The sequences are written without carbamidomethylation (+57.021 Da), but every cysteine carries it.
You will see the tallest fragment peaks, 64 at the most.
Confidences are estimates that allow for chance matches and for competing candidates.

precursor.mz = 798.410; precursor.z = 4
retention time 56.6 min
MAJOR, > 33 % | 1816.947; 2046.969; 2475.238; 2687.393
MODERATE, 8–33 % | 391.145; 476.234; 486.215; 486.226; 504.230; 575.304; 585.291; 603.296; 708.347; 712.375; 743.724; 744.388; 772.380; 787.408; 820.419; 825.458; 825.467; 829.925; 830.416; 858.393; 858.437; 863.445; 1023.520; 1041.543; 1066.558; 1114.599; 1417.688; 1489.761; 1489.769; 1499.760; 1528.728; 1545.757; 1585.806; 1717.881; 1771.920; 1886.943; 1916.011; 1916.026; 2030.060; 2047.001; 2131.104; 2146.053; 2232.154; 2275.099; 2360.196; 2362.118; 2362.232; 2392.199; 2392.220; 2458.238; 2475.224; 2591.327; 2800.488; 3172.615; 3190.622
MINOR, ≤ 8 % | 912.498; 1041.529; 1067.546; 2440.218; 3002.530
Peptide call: SSSQ(deam)IVLNETTNVVEVFIDKKPMPCPTR
Posterior probability: 0.90
PTMs: deamidation on Q4
Formula: C138H228N36O46S2
Calculated mass: 3189.6050 Da
Matched intensity: 43%
Bonds covered: 12 of 27
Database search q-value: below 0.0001
Precursor neutral mass: 3189.611 Da
Residues the ladder does not order: S1-Q4, N8-E9, E15-V16, F17-K21, P22-R28
Fragment matches: {"391.145": "b4", "476.234": "a5", "486.215": "b5-H2O", "504.230": "b5", "575.304": "a6", "585.291": "b6-H2O", "603.296": "b6", "858.393": "y7", "863.445": "y22^3", "1489.769": "y12", "1499.760": "b27-H2O^2", "1717.881": "y14", "1816.947": "y15", "1916.011": "y16", "2030.060": "y17", "2131.104": "y18", "2232.154": "y19", "2475.238": "y21", "2687.393": "y23", "2800.488": "y24", "3190.622": "precursor"}

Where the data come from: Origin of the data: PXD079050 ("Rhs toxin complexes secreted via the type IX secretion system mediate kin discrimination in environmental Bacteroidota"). The sample analysed here came from Chryseobacterium nematophagum. Sample details: material: culture supernatant (secreted proteins); genotype: wild type; time: overnight culture; extract: TCA precipitation. The proteins were cleaved with trypsin. Run on timsTOF HT.